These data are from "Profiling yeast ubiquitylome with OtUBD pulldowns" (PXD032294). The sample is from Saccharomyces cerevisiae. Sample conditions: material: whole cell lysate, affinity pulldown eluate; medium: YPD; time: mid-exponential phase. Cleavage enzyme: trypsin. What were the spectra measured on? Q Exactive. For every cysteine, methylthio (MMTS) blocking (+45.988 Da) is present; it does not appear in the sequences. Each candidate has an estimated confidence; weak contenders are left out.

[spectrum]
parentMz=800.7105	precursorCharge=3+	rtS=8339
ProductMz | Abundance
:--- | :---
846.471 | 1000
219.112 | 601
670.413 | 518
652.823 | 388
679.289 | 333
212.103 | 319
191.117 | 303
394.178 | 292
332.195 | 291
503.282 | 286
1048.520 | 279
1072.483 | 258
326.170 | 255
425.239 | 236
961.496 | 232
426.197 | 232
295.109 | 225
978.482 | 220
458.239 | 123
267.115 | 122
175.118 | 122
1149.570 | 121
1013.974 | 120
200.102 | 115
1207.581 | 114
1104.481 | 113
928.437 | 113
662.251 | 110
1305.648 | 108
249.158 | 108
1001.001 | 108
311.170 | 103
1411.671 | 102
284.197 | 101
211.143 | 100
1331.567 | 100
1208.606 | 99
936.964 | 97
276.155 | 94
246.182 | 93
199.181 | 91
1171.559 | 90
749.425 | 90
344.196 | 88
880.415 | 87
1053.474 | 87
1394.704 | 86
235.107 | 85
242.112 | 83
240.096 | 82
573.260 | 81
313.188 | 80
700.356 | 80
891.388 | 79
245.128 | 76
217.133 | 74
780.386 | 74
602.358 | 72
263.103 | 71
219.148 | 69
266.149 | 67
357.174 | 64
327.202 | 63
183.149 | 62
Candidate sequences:
#1 M[Oxidation]FVGNNPNVDFTSDPFVNIEK [0.99]
Calculated monoisotopic mass: 2399.1104 Da
Intensity explained: 39%
Backbone bonds with an ion: 13 of 20
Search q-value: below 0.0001
From protein: Steryl acetyl hydrolase 1 (SAY1, P53324)
Position in protein: 315-335
Observed mass: 2399.110 Da
Order taken from the database: M1-F2, G4-N6, P7-V9, N18-I19, E20-K21
Ions assigned:
  267.12 a2
  276.16 y2
  295.11 b2
  311.17 internal PNV
  327.20 internal VNI
  344.20 internal PFV
  357.17 internal NIE
  394.18 b3
  426.20 internal PNVD
  458.24 internal PFVN
  503.28 y4
  602.36 y5
  662.25 b6-NH3
  679.29 b6
  749.43 y6
  846.47 y7
  961.50 y8
  1048.52 y9
  1104.48 b10
  1149.57 y10
  1411.67 y12